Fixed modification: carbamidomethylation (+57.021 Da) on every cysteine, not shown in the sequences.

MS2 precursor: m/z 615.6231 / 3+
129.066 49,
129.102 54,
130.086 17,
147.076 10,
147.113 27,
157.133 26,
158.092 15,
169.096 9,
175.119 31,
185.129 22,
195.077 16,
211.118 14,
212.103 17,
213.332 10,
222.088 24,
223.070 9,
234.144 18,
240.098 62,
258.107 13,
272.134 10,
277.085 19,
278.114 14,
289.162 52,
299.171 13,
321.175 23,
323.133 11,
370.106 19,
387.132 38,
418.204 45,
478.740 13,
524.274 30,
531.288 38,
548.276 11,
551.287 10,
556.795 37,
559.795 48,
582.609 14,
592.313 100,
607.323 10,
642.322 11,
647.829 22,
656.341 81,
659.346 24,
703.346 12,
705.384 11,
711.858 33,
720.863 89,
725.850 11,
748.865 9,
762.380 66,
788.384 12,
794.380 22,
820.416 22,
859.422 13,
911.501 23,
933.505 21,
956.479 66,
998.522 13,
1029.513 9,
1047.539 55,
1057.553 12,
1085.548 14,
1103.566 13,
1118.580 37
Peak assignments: y1 175.119, y3 289.162, y4 418.204, y5 531.288, y6 659.346, y7 788.384, y8 859.422, y9 956.479, y9(2+) 478.740, y10(2+) 556.795, y11(2+) 592.313, y12(2+) 656.341, y13(2+) 720.863, y14(2+) 794.380, b2 258.107, y1-17 158.092, y3-17 272.134, y6-17 642.322, y6-18(2+) 321.175, y10-17(2+) 548.276, y12-17(2+) 647.829, y13-18(2+) 711.858, y14-64(2+) 762.380, b2-18 240.098, b3-18 387.132, int(PA) 169.096, int(M[Oxidation]E) 277.085
Candidate sequences: {"EQM[Oxidation]EQARPAEQLEGGR": 0.99}
Modified residues: oxidation on M3; Mass error: -0.4 ppm; Bonds covered: 13 of 15; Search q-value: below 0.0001; Neutral mass: 1843.847 Da

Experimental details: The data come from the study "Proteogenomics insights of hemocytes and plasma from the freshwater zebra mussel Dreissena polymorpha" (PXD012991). The origin of the sample is Dreissena polymorpha. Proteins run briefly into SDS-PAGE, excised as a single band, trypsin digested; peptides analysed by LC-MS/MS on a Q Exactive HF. The digestion used trypsin.